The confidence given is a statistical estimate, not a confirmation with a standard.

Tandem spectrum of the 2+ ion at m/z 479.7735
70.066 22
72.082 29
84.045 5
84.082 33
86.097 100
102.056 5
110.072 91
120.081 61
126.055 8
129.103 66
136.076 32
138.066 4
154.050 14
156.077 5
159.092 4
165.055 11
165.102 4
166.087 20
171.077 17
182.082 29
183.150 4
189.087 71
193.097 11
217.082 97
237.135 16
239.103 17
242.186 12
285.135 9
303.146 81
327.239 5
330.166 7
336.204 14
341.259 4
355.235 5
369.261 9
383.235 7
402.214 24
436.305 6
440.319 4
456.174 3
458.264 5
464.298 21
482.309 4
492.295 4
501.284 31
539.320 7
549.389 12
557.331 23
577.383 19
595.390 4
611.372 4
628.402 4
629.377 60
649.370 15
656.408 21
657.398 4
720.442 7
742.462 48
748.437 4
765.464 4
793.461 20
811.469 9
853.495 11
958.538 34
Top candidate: SELKVVHF
Certainty: 0.75
Competing matches: something unlisted, 0.25
Marked peaks: 166.09 is y1 +F, 303.15 is y2 +H, 402.21 is y3 +V, 501.28 is y4 +V, 629.38 is y5 +K, 742.46 is y6 +L, 217.08 is b2 +SE, 330.17 is b3 +L, 458.26 is b4 +K, 557.33 is b5 +V, 793.46 is b7 +VH, 285.14 is y2-H2O, 853.50 is y7-H2O, 539.32 is b5-H2O, 189.09 is a2, 765.46 is a7, 958.54 is precursor, 237.14 is int(VH), 242.19 is int(LK), 327.24 is int(KVV), 336.20 is int(VVH), 464.30 is int(KVVH), 72.08 is Imm-V, 84.05 is Imm-E-H2O, 84.08 is Imm-K-NH3, 86.10 is Imm-L/I, 102.06 is Imm-E, 110.07 is Imm-H, 120.08 is Imm-F

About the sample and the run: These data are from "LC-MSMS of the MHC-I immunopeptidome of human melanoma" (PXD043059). Sample species: Homo sapiens. Recorded for this sample: extract: MHC class I immunoprecipitated peptides. No protease was added before measurement. Run on orbitrap.